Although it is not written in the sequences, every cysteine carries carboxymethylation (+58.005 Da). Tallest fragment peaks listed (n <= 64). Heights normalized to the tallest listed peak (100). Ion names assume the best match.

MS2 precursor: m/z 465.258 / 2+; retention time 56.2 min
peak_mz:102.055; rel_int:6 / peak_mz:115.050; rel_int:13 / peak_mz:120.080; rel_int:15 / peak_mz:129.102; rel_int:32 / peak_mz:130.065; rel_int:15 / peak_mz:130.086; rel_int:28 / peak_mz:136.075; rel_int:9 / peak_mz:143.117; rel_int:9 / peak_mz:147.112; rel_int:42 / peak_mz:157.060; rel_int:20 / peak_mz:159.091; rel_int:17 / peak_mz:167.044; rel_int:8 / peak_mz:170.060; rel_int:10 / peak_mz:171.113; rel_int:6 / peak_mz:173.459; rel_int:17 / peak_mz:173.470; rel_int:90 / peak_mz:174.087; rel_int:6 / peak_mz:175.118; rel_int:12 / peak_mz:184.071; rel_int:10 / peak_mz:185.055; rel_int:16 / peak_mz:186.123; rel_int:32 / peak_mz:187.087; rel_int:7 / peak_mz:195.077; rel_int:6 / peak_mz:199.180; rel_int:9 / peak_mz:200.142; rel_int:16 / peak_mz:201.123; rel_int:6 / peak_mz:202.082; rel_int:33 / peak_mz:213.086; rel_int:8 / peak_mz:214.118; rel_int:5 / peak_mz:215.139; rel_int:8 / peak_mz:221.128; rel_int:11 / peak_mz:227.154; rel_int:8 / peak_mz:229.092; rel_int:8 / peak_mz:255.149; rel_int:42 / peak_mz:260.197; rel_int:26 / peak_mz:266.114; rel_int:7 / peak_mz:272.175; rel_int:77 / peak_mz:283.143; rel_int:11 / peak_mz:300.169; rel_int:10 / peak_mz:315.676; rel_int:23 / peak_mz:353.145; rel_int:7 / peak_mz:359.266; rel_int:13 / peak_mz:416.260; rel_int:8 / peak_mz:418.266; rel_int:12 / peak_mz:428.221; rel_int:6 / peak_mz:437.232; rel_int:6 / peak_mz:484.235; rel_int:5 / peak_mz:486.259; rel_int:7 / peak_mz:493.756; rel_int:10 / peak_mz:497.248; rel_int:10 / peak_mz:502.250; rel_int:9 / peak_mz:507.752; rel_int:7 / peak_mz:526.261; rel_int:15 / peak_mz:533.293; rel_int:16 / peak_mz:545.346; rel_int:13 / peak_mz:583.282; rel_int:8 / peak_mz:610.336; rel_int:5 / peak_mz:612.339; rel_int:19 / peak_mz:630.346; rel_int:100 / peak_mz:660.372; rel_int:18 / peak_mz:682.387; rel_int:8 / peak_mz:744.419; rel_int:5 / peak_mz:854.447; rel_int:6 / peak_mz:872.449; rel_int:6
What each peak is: {"147.112": "y1 +K", "533.293": "y4 +EKE", "630.346": "y5 +P", "315.676": "y5++", "300.169": "b2 +WL", "526.261": "b4 +PE", "129.102": "y1-H2O", "130.086": "y1-NH3", "612.339": "y5-H2O", "272.175": "a2", "102.055": "immonium E", "159.091": "immonium W"}
First choice: WLPEKEK (high)
Modifications: none; Molecular formula: C44H68N10O12; Calculated mass: 928.5018 Da; Matched intensity: 36%; Backbone bonds with an ion: 4 of 6; Precursor neutral mass: 928.501 Da; Stretches of unproven order: W1-L2, K5-E6

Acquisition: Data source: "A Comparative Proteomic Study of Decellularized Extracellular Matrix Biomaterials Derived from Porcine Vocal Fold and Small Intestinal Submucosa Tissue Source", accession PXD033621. The sample derives from Sus scrofa. Cleavage enzyme: trypsin. Note that the instrument was Orbitrap Fusion.